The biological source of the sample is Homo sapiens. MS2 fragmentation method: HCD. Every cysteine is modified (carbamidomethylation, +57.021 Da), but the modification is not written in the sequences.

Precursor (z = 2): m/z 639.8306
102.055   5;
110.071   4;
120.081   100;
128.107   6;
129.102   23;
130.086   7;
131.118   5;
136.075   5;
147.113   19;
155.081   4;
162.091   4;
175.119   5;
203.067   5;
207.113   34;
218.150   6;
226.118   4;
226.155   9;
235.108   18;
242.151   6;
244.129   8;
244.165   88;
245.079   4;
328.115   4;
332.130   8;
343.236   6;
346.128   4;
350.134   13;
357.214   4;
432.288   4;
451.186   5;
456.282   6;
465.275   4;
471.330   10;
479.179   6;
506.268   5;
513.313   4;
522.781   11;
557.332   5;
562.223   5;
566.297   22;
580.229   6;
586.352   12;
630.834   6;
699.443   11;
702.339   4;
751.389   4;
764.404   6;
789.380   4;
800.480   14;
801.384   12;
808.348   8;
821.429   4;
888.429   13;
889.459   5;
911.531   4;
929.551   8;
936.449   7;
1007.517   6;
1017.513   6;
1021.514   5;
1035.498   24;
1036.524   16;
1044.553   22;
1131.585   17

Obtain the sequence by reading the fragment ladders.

Precursor at m/z 639.8306 and 2+, hence neutral mass 1277.647 Da.

y ions in order from the C-terminus, measured from water plus a proton (19.018):
y1 147.113: +128.095 = K
y2 244.165: +97.052 = P
y3 343.236: +99.071 = V
y4 471.330: +128.094 = K
y5 586.352: +115.022 = D
y6 699.443: +113.091 = L/I
y7 800.480: +101.037 = T
y9 1044.553: +244.073 = a gap consistent with D + E, or M(+15.99) + P
y10 1131.585: +87.032 = S
Gap from the last y ion to MH+: 147.07 = F

Here is the b series, read from the N-terminus and starting from a proton (1.007):
b2 235.108: +234.101 = a gap consistent with A + Y, or F + S, or H + P
b3 350.134: +115.026 = D
b4 479.179: +129.045 = E
b5 580.229: +101.050 = T
b7 808.348: +228.119 = a gap consistent with D + L/I, or E + V
b8 936.449: +128.101 = K
b9 1035.498: +99.049 = V
From: last b ion; to: whole peptide (MH+ - H2O); difference: 225.15 = a gap consistent with K + P

This spectrum was matched to FSDETLDKVPK, which has a computed mass of 1277.650 Da. Caveat: nothing in these steps tells L from I.

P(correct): 0.99
Matched peaks: 102.055 (Imm-E), 120.081 (Imm-F), 129.102 (y1-H2O), 130.086 (y1-NH3), 147.113 (y1), 203.067 (int SD), 207.113 (a2), 226.155 (y2-H2O), 235.108 (b2), 244.129 (int DK), 244.165 (y2), 245.079 (int DE), 332.130 (b3-H2O), 343.236 (y3), 350.134 (b3), 357.214 (int LDK), 456.282 (int LDKV), 465.275 (y8^2+), 471.330 (y4), 479.179 (b4), 522.781 (y9^2+), 562.223 (b5-H2O), 566.297 (y10^2+), 580.229 (b5), 586.352 (y5), 630.834 (precursor-H2O^2+), 699.443 (y6), 800.480 (y7), 808.348 (b7), 911.531 (y8-H2O), 936.449 (b8), 1035.498 (b9), 1044.553 (y9), 1131.585 (y10)